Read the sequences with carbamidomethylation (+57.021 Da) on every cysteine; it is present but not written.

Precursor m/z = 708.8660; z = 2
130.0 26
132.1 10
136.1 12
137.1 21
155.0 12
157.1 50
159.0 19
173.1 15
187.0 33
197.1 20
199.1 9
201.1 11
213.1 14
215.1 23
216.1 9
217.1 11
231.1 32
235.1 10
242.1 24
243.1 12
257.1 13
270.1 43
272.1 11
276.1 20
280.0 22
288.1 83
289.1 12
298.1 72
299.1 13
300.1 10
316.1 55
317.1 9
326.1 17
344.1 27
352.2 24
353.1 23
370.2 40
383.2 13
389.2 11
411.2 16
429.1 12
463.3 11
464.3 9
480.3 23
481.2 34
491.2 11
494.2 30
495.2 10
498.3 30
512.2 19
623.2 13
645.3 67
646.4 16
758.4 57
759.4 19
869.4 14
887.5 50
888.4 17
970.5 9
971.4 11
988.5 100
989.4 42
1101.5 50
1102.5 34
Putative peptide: EWLTELFQQSK(+8.01)
Est. probability: 99%
Alternative assignments: -
PTMs: a heavy SILAC label on K11
Molecular formula: C59[13C]6H97N13[15N]2O20
Theoretical neutral mass: 1415.7176 Da
Error: -0.1 ppm
Share of listed intensity explained: 61%
Backbone bonds with an ion: 9 of 10
Taxon: Homo sapiens
Measured neutral mass: 1415.717 Da
Fragment matches:
988.5	y8
288.1	a2
298.1	b2-H2O
645.3	y5
758.4	y6
316.1	b2
887.5	y7
1101.5	y9
989.4	y8 isotope
370.2	y3
481.2	y4-NH3
1102.5	y9 isotope
498.3	y4
352.2	y3-H2O
242.1	y2
480.3	y4-H2O
137.1	y1-H2O
759.4	y6 isotope
159.0	Imm-W
512.2	b4-H2O
888.4	y7 isotope
411.2	b3-H2O
646.4	y5 isotope
869.4	y7-H2O
429.1	b3
155.0	y1
971.4	y8-NH3
970.5	y8-H2O

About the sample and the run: Source organism: Homo sapiens. Instrument = Orbitrap Fusion. Fragments were measured at unit resolution, so match them within 0.5 m/z.